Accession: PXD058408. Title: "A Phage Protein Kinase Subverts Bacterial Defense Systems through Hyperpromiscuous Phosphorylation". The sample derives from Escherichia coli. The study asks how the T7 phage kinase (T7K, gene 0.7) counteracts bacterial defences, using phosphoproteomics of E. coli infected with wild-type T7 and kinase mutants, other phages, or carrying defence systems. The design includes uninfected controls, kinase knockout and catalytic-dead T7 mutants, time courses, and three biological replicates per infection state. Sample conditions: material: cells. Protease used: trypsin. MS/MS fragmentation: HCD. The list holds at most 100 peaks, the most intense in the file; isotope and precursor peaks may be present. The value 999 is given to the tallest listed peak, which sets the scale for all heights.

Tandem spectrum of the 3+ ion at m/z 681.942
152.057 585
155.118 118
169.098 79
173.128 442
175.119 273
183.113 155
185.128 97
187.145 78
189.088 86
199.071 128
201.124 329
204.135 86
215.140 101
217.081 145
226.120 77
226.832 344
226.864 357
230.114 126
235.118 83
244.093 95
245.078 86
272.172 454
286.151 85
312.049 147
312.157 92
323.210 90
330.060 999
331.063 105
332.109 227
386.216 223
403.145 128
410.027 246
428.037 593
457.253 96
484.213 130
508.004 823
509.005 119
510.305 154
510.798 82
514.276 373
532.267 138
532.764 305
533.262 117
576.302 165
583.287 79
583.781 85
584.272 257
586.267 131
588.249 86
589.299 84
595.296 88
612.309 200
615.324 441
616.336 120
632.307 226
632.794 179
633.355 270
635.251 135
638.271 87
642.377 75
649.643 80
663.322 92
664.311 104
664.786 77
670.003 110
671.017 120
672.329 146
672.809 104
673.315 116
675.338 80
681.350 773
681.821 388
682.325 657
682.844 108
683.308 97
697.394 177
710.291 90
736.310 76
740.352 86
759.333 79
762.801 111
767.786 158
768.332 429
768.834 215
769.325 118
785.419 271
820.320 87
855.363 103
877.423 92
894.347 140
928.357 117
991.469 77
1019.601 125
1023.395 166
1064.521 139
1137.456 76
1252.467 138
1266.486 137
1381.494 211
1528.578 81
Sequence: LSEDAFDDQC(+305.07)TGANPR, probability 90%
Calculated mass: 2042.7946 Da
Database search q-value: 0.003
From protein: Bifunctional aldehyde-alcohol dehydrogenase AdhE (adhE, P0A9Q8)
Location: 832-847
Taxon: Escherichia coli
Peak assignments: y1 175.119, y2 272.172, y3 386.216, y4 457.253, y5 514.276, y6 615.324, y7 1023.395, y9 1266.486, y11 1528.578, b2 201.124, b2-18 183.113, b3-18 312.157, a2 173.128, int TGA 230.114, int SED 332.109, int SEDA 403.145